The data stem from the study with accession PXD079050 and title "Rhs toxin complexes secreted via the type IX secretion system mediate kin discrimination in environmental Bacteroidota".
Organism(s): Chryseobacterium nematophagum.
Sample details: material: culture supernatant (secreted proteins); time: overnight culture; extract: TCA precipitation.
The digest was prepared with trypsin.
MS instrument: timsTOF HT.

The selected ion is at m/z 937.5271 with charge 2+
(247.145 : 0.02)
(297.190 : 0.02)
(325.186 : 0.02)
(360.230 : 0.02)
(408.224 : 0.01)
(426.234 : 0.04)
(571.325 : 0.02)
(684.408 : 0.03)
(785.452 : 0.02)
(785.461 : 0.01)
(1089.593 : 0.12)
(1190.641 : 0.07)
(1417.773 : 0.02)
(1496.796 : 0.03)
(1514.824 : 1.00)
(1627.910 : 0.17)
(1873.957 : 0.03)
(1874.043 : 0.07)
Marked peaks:
y9: 1089.593
y10: 1190.641
y13: 1417.773
y14: 1514.824
y15: 1627.910
b2: 247.145
b3: 360.230
b6: 571.325
b7: 684.408
b8: 785.452
y14-H2O: 1496.796
prec: 1874.043
internal IPGG: 325.186
internal PGGIT: 426.234
Putative peptide: FVIPGGITPEFNQTILK (90%)
Theoretical neutral mass: 1873.0349 Da | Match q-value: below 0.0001 | Taxon: Chryseobacterium nematophagum